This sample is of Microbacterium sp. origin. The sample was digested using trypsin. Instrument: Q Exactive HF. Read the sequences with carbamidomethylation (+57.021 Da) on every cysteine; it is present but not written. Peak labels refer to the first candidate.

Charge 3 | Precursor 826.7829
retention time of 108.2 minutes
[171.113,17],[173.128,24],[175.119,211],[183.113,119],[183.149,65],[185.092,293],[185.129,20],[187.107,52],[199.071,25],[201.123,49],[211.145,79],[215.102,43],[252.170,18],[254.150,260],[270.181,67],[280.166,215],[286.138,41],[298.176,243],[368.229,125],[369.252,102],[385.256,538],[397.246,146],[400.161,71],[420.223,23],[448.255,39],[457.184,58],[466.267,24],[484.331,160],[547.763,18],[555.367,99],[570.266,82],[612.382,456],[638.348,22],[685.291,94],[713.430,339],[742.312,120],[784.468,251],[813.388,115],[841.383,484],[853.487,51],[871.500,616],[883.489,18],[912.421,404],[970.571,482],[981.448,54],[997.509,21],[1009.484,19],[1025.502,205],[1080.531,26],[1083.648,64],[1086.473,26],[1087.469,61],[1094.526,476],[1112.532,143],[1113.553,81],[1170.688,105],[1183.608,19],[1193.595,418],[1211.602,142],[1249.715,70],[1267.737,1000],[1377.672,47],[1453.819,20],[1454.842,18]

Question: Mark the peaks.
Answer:
y1 175.119
y3 385.256
y4 484.331
y5 555.367
y6 612.382
y7 713.430
y8 784.468
y9 871.500
y10 970.571
y11 1083.648
y12 1170.688
y13 1267.737
y15 1453.819
b3 400.161
b4 457.184
b5 570.266
b6 685.291
b7 742.312
b8 841.383
b9 912.421
b10 1025.502
b11 1112.532
b12 1211.602
y3-17 368.229
y9-18 853.487
y13-18 1249.715
b11-18 1094.526
b11-18^2 547.763
b12-18 1193.595
b14-18 1377.672
a8 813.388
a10 997.509
a12 1183.608
internal GI 171.113
internal LS-28 173.128
internal LS-18 183.113
internal PI-28 183.149
internal PS 185.092
internal AL 185.129
internal SV 187.107
internal LS 201.123
internal PI 211.145
internal PSI-18 280.166
internal GID 286.138
internal PSI 298.176
internal LSVP 397.246

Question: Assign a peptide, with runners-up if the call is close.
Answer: DFHGIDGVALSVPSIVSATGAVPIR (prob. 99%)